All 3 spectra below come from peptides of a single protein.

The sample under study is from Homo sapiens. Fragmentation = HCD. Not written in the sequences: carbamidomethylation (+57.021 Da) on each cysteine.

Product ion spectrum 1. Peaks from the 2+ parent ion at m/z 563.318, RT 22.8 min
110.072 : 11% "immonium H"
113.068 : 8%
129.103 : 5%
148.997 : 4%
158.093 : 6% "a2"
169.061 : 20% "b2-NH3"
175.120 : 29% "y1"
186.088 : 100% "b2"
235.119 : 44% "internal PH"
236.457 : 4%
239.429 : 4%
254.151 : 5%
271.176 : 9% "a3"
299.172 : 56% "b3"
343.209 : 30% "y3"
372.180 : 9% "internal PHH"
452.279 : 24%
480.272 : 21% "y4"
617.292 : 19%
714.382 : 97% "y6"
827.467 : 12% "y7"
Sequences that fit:
#1 ANILPHHPAR: 99%

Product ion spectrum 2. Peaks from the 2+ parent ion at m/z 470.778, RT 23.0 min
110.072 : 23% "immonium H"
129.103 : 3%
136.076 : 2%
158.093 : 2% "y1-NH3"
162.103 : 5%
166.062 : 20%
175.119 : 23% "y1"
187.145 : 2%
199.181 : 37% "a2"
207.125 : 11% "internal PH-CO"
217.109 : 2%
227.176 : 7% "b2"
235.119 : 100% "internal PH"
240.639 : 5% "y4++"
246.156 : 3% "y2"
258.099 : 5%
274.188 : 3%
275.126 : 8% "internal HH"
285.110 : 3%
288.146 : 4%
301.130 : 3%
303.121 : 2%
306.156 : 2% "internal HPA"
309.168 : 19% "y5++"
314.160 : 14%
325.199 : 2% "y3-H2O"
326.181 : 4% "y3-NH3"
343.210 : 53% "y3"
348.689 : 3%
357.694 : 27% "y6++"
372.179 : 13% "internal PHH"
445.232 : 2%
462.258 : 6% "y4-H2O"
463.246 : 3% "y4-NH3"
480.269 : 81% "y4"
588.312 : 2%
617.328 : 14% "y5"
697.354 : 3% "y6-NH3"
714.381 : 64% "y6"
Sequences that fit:
#1 ILPHHPAR: 99%

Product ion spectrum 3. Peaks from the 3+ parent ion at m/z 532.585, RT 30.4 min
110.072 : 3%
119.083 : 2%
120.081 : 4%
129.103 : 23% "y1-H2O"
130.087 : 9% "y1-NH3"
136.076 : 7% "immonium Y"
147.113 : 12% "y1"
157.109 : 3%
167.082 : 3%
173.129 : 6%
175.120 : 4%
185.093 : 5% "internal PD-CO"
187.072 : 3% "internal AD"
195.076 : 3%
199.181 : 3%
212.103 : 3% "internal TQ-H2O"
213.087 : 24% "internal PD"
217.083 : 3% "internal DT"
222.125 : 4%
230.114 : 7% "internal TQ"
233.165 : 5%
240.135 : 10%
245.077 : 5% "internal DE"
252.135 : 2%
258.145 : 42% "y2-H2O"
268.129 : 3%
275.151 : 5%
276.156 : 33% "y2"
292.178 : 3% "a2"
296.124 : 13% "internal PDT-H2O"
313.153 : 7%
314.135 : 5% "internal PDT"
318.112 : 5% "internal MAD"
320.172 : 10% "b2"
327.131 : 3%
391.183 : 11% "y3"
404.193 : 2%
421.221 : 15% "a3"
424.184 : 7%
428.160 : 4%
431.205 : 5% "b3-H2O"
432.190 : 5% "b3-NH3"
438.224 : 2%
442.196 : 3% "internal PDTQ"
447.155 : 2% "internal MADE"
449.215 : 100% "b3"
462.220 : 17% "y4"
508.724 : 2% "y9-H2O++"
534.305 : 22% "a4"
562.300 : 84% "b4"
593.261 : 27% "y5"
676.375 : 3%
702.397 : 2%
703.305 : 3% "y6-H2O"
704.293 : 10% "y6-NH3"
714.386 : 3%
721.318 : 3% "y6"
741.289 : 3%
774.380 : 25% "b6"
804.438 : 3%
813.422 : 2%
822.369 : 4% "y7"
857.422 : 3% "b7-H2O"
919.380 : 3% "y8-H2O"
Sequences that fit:
#1 RYEIPDTQMADEK: 99%

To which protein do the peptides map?
Acid-sensing ion channel 1 (ASIC1, P78348).

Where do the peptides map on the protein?
RYEIPDTQMADEK (121-133), ANILPHHPAR (511-520), ILPHHPAR (513-520).

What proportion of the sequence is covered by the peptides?
Sequence coverage is 4% (23 of 528 residues).